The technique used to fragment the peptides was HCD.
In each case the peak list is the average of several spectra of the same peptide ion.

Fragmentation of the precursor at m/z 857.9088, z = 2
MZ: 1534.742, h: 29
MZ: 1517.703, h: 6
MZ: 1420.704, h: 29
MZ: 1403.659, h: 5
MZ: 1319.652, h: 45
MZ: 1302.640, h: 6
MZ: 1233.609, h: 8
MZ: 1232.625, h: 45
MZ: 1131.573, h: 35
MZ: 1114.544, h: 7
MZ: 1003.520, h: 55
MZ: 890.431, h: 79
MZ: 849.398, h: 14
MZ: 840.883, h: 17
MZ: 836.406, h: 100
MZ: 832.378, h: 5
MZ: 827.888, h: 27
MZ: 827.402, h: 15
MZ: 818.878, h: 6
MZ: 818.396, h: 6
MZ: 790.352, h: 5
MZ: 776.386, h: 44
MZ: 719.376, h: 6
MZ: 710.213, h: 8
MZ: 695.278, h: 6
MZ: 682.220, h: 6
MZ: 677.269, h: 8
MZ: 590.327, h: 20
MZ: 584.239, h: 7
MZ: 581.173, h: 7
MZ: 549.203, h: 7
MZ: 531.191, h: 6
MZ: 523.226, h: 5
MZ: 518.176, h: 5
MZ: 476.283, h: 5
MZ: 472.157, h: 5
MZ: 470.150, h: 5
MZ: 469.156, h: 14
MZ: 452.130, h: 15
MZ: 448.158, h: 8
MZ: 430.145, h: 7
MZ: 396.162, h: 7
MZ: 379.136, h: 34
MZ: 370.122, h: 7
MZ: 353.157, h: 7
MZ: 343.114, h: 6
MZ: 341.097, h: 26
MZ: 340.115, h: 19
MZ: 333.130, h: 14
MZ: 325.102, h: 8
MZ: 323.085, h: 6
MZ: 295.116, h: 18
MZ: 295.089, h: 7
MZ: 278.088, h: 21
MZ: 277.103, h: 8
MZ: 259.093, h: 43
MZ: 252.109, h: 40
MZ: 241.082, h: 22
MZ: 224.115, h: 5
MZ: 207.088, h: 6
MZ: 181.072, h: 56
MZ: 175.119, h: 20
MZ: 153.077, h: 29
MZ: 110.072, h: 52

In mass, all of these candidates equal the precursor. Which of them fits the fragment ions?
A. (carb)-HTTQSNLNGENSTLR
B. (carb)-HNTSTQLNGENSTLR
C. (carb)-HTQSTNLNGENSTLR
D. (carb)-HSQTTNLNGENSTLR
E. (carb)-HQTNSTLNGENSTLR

The answer is (carb)-HNTSTQLNGENSTLR, option B.

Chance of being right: 0.99
Ions assigned:
| m/z | ion |
|---|---|
| 110.072 | H immonium |
| 153.077 | a1 |
| 175.119 | y1 |
| 181.072 | b1 |
| 277.103 | b2-H2O |
| 278.088 | b2-NH3 |
| 295.116 | b2 |
| 379.136 | b3-NH3 |
| 396.162 | b3 |
| 476.283 | y4 |
| 584.239 | b5 |
| 590.327 | y5 |
| 695.278 | b6-NH3 |
| 719.376 | y6 |
| 776.386 | y7 |
| 849.398 | precursor-NH3(2+) |
| 890.431 | y8 |
| 1003.520 | y9 |
| 1114.544 | y10-NH3 |
| 1131.573 | y10 |
| 1232.625 | y11 |
| 1233.609 | y11 M+1 |
| 1302.640 | y12-NH3 |
| 1319.652 | y12 |
| 1403.659 | y13-NH3 |
| 1420.704 | y13 |
| 1517.703 | y14-NH3 |
| 1534.742 | y14 |